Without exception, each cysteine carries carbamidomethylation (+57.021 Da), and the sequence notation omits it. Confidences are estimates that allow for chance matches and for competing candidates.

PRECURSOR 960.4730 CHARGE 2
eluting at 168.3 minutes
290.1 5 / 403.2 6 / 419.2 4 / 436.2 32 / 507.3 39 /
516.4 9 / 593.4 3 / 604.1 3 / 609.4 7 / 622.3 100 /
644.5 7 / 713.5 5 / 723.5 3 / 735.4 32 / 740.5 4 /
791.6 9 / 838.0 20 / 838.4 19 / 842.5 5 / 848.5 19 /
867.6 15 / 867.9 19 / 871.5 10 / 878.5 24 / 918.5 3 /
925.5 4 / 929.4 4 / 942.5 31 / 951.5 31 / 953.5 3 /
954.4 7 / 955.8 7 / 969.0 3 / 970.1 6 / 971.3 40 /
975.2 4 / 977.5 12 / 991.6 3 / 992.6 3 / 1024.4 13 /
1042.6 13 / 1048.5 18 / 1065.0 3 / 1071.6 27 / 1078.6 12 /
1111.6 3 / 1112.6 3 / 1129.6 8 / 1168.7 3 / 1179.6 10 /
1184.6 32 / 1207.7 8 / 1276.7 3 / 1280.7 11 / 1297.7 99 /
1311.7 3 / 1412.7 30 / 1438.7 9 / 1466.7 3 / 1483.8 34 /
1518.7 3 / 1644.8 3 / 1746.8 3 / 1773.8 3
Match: MNPQEIESLSFQIIDR [secure, 99%]
Modifications: none
Calculated monoisotopic mass: 1918.9459 Da
Precursor mass error: -7.5 ppm
Intensity explained: 21%
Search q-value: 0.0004
Protein match: Precorrin-8X methylmutase CbiC/CobH (dsmv_0500, S7TGS7)
Position in protein: 1-16
Taxon: Desulfococcus multivorans
Measured neutral mass: 1918.931 Da
Order not fixed by the main ion series: M1-N2, P3-I6, D15-R16
Peak identities: 290.1 [y2]; 403.2 [y3]; 516.4 [y4]; 644.5 [y5]; 713.5 [b6]; 791.6 [y6]; 838.0 [y14^2+]; 842.5 [b7]; 878.5 [y7]; 929.4 [b8]; 951.5 [parent-H2O^2+]; 991.6 [y8]; 1024.4 [b9-H2O]; 1042.6 [b9]; 1078.6 [y9]; 1111.6 [b10-H2O]; 1112.6 [b10-NH3]; 1129.6 [b10]; 1207.7 [y10]; 1276.7 [b11]

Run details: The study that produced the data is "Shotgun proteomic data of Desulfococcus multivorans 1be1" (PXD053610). The sample analysed here came from Desulfococcus multivorans DSM 2059. Experimental condition: strain: 1be1 (DSM 2059); material: cells; extract: whole-cell lysate, tryptic digest (soluble proteins, shotgun). The proteins had been digested by trypsin. Measurements were performed with Bruker Daltonics amaZon series as the instrument. MS2 resolution: low (0.5 m/z tolerance).